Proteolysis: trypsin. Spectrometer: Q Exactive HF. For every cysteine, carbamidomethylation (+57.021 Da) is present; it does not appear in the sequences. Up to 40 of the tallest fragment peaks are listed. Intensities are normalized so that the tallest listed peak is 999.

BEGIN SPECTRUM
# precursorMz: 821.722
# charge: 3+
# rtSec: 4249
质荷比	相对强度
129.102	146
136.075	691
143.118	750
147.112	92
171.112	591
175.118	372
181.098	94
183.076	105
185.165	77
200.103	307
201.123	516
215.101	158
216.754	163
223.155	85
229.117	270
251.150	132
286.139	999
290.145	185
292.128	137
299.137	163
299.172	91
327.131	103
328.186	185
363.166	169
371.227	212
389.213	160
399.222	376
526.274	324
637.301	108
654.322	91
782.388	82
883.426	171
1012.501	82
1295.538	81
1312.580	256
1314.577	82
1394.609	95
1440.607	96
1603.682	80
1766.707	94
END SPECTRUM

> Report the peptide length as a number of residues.
Its length is 21 residues.

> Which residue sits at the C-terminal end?
Arginine, written R.

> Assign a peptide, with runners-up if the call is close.
AVDIVAQYYQGDEQTQQHVDR (99%)

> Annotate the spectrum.
175.118: y1, 290.145: y2, 389.213: y3, 526.274: y4, 782.388: y6, 883.426: y7, 1312.580: y11, 171.112: b2, 286.139: b3, 399.222: b4, 637.301: y5-NH3, 143.118: a2, 371.227: a4, 200.103: int(AQ), 201.123: int(DI-CO), 215.101: int(VD), 229.117: int(DI), 292.128: int(QY), 299.137: int(YY-CO), 299.172: int(VAQ), 327.131: int(YY), 328.186: int(VDI), 363.166: int(AQY), 136.075: Y immonium